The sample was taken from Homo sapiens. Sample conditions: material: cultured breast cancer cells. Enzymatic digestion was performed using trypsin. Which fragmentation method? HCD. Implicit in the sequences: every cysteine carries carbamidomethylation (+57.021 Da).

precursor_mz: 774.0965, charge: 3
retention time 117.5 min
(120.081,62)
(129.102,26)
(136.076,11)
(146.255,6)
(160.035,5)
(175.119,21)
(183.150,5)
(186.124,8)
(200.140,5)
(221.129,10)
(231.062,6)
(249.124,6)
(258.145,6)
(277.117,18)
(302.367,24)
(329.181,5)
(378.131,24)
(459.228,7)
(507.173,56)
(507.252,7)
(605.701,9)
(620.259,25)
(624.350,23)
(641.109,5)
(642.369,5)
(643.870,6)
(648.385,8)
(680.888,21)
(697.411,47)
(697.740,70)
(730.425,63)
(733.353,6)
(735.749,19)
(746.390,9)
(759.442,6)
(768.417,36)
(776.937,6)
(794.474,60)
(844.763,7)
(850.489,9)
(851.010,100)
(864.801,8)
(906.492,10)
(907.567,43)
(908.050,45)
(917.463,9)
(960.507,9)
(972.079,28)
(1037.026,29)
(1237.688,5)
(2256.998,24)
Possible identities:
1) DDFEILKVIGRGAFGEVTVVR	secure
Modifications: none
Molecular formula: C105H170N28O31
Theoretical neutral mass: 2319.2587 Da
Error: +3.9 ppm
Matched intensity: 71%
Taxon: Homo sapiens
Fragment ions: [(120.08, "Imm-F"), (175.12, "y1"), (231.06, "b2"), (249.12, "internal FE-CO"), (277.12, "internal FE"), (378.13, "b3"), (507.17, "b4"), (620.26, "b5"), (624.35, "y12(2+)"), (643.87, "b11(2+)"), (648.39, "y18(3+)"), (680.89, "y13(2+)"), (697.41, "y19(3+)"), (697.74, "y19(3+) M+1"), (730.43, "y14(2+)"), (733.35, "b6"), (735.75, "y20(3+)"), (759.44, "y7"), (768.42, "prec-NH3(3+)"), (794.47, "y15(2+)"), (851.01, "y16(2+)"), (907.57, "y17(2+)"), (960.51, "b8"), (972.08, "y18(2+)")]